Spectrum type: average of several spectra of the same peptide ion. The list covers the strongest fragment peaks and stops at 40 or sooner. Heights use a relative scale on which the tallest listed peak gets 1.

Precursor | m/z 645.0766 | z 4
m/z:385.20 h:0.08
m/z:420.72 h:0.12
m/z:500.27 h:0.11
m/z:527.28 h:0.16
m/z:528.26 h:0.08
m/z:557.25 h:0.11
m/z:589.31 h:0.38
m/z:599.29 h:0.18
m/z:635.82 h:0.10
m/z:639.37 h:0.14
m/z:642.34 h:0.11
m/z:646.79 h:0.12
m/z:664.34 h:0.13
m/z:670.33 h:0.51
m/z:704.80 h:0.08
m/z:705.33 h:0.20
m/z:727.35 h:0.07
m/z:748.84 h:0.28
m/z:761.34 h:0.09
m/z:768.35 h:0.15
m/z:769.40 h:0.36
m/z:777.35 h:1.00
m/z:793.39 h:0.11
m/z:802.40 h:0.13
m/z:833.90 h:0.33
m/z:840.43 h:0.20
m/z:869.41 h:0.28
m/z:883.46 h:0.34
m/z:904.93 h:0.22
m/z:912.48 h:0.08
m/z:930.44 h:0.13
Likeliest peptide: IEEGVAAVAALGSGGFAFHEHHDKK, probability 99%
Mods: none
Molecular formula: C115H173N33O35
Monoisotopic mass: 2576.2772 Da
Intensity explained: 71%
Cleavages seen: 14 of 24
Order not shown by the fragments: I1-V5, G14-F18, H22-D23
Interpreted peaks: 777.35 -> y14++, 670.33 -> b7+, 769.40 -> b8+, 833.90 -> y15++, 869.41 -> y16++, 748.84 -> y13++, 904.93 -> y17++, 840.43 -> b9+, 705.33 -> y12++, 599.29 -> b6+, 527.28 -> y4+, 768.35 -> b23+++, 664.34 -> y5+, 930.44 -> y7+, 642.34 -> a7+, 793.39 -> y6+, 500.27 -> a5+, 528.26 -> b5+

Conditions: This one is from Zea mays. Fragmentation technique: CID.